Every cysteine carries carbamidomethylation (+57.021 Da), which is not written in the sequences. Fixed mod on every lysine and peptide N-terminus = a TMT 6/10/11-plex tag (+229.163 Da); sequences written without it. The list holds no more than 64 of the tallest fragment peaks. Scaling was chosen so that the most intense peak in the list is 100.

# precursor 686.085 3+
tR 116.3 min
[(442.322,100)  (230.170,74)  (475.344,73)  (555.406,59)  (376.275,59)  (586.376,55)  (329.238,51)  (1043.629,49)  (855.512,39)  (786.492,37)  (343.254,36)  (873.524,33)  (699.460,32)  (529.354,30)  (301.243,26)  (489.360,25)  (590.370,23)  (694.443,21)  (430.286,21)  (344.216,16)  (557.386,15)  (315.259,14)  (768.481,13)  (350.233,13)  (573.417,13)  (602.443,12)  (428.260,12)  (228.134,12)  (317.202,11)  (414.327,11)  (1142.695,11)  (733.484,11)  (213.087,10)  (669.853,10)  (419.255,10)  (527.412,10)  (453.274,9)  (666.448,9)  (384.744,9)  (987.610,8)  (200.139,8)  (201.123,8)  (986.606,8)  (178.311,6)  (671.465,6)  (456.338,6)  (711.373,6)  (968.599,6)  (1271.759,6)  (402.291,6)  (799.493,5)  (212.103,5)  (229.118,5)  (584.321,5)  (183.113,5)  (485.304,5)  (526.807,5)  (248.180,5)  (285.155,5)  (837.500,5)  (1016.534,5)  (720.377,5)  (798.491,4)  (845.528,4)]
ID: SIVGLSSLGVQVPDVK
Reliability: 99%
PTMs: only the fixed ones; Formula: C87[13C]8H164N20[15N]2O27; Calculated monoisotopic mass: 2055.2345 Da; Bond coverage: 14 of 15; Protein: Dolichyl-diphosphooligosaccharide--protein glycosyltransferase subunit 2 (Rpn2, Q9DBG6); Protein's organism: Mus musculus
What each peak is: {"tag ion": 230.170, "y2": 475.344, "y1": 376.275, "b4": 586.376, "b9": 1043.629, "b7-H2O": 855.512, "b6": 786.492, "b7": 873.524, "b5": 699.460, "b3": 529.354, "y3": 590.370, "b2": 430.286, "y4²⁺": 344.216, "b6-H2O": 768.481, "int. VQ": 228.134, "b1": 317.202, "b10": 1142.695, "int. PD": 213.087, "y5-H2O²⁺": 384.744, "b8 isotope": 987.610, "int. VQ-CO": 200.139, "int. LS": 201.123, "b8": 986.606, "a5": 671.465, "b8-H2O": 968.599, "a2": 402.291, "int. LS-H2O": 183.113, "int. GVQ": 285.155, "a7": 845.528}

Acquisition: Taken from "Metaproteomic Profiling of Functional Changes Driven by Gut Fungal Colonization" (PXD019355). organism=Mus musculus. Proteins were proteolysed with trypsin. Fragmentation by HCD; spectra measured on Orbitrap Fusion Lumos.